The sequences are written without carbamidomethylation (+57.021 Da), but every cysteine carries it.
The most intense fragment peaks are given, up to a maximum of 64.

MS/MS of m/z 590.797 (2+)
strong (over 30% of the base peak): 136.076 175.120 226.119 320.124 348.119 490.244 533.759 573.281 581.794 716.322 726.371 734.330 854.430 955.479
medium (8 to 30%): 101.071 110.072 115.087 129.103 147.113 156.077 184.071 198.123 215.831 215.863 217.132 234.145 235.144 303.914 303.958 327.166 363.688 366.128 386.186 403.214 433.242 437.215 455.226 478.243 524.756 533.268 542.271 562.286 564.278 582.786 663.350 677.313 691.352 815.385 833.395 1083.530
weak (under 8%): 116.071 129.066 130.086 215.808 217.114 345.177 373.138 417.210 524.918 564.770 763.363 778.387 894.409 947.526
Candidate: PQTQHVSPMR - 99%
Formula: C49H81N17O15S
Calculated monoisotopic mass: 1179.5819 Da
Matched intensity: 49%
Backbone bonds with an ion: 7 of 9
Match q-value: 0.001
From protein: Elongation factor 1-delta (Eef1d, P57776)
Position in protein: 127-136
Peptide ends: one end was not made by the enzyme
Order not shown by the fragments: H5-V6, P8-M9
Marked peaks: 101.07 imm. Q | 110.07 imm. H | 175.12 y1 | 198.12 a2 | 226.12 b2 | 327.17 b3 | 363.69 y6++ | 386.19 y3-NH3 | 403.21 y3 | 437.22 b4-H2O | 455.23 b4 | 478.24 y8++ | 490.24 y4 | 533.27 y9-H2O++ | 533.76 y9-NH3++ | 542.27 y9++ | 581.79 prec-H2O++ | 691.35 b6 | 726.37 y6 | 778.39 b7 | 854.43 y7 | 955.48 y8 | 1083.53 y9

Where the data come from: The sample originates from Mus musculus. Experimental condition: genotype: wild type; health: healthy. Proteolytic enzyme: trypsin. Setup: Q Exactive HF-X, HCD.